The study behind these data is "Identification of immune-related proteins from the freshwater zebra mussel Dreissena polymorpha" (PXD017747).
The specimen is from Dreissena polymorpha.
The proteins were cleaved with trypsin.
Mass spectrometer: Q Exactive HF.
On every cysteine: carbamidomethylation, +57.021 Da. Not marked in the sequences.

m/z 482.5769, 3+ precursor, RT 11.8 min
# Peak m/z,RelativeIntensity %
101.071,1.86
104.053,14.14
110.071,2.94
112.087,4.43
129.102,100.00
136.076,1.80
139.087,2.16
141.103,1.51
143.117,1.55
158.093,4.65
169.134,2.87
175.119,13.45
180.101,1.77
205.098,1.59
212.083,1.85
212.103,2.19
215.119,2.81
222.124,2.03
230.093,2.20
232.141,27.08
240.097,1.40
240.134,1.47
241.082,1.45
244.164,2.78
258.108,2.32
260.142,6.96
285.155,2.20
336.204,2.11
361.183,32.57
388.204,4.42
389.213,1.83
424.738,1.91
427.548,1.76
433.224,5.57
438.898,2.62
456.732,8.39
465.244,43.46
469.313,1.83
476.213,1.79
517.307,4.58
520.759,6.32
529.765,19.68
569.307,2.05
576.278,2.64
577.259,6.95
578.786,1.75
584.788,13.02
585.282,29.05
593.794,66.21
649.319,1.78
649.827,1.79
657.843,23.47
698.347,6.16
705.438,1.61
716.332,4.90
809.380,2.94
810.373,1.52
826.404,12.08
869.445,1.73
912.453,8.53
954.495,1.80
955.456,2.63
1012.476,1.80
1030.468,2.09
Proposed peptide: MKQEPVRTDEGR
Conf.: near certain, 99%
Mods: none
Precursor mass error: -0.3 ppm
Bonds covered: 9 of 11
Measured neutral mass: 1444.709 Da
Peaks accounted for: 175.119: y(1), 232.141: y(2), 361.183: y(3), 476.213: y(4), 577.259: y(5), 465.244: y(8)++, 529.765: y(9)++, 593.794: y(10)++, 657.843: y(11)++, 438.898: y(11)+++, 260.142: b(2), 388.204: b(3), 158.093: y(1)-NH3, 230.093: y(4)-NH3++, 716.332: y(6)-NH3, 912.453: y(8)-NH3, 456.732: y(8)-NH3++, 520.759: y(9)-H2O++, 584.788: y(10)-H2O++, 585.282: y(10)-NH3++, 240.097: QE-H2O internal, 258.108: QE internal, 569.307: PVRTD internal, 698.347: PVRTDE internal, 101.071: immonium Q, 104.053: immonium M, 112.087: immonium R-NH3